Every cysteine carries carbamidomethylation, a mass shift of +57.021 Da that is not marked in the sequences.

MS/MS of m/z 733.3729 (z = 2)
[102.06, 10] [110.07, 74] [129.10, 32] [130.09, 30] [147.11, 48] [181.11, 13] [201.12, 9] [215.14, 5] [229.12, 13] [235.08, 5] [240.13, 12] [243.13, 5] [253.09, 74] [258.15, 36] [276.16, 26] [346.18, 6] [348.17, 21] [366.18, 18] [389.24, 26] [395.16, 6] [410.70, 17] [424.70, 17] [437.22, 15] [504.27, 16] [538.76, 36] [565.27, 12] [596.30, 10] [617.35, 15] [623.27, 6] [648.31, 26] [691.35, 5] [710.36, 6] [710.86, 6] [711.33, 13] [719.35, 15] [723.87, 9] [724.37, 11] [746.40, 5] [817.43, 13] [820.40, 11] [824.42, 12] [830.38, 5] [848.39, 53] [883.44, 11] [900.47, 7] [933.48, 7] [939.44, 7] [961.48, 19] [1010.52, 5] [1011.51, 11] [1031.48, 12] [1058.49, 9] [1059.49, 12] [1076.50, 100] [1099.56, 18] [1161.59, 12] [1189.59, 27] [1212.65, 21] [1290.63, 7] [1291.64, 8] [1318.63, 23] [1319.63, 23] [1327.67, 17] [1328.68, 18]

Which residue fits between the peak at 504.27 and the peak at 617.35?
The spacing of 113.08 matches leucine or isoleucine (L/I), whose residue mass is 113.08.

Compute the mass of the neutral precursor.
Computed: 1464.731 Da. Method: (m/z − 1.00728) × 2.

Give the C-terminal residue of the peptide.
Lysine, i.e. K.

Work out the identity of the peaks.
147.11 [y1 +K] | 276.16 [y2 +E] | 389.24 [y3 +L] | 504.27 [y4 +D] | 617.35 [y5 +I] | 1319.63 [b10] | 129.10 [y1-H2O] | 130.09 [y1-NH3] | 258.15 [y2-H2O] | 1291.64 [a10] | 724.37 [p-H2O 2+] | 102.06 [imm E]

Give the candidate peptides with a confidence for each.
{"[Acetyl]-T[Phospho]NLRKNIDLEK": 0.99}